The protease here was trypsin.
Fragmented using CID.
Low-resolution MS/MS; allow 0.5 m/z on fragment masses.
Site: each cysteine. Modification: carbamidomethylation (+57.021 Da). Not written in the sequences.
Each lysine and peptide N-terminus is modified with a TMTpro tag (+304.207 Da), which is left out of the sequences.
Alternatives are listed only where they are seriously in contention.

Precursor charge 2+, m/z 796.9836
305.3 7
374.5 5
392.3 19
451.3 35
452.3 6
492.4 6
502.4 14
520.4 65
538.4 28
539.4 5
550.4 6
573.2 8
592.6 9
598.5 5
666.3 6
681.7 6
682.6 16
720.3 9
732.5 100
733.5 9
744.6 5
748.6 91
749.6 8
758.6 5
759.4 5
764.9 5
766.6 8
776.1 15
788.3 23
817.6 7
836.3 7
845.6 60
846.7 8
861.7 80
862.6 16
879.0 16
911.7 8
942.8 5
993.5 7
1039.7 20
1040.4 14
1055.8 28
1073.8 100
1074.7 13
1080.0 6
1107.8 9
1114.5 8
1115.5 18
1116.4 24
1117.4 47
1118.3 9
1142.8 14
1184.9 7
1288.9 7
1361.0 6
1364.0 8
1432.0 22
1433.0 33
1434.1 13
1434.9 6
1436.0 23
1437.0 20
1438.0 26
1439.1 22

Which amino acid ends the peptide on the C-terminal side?
Lysine [K].

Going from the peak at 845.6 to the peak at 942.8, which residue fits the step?
A gap of 97.2 fits proline (P), residue mass 97.1.

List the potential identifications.
SQPDLPISK [near certain, 99%]

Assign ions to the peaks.
392.3	b1+
451.3	y1+
452.3	y1+ M+1
492.4	a2+
502.4	b2-H2O+
520.4	b2+
538.4	y2+
539.4	y2+ M+1
592.6	y8-H2O++
732.5	b4+
733.5	b4+ M+1
748.6	y4+
749.6	y4+ M+1
788.3	parent-H2O++
817.6	a5+
845.6	b5+
846.7	b5+ M+1
861.7	y5+
862.6	y5+ M+1
942.8	b6+
1055.8	b7+ or y7-H2O+
1073.8	y7+
1074.7	y7+ M+1
1142.8	b8+
1184.9	y8-NH3+

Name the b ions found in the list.
b1, b2, b4, b5, b6 and b8.

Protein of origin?
Lymphocyte-specific protein 1 (LSP1, P33241), residues 218 to 226.

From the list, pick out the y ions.
y1, y2, y4, y5 and y7.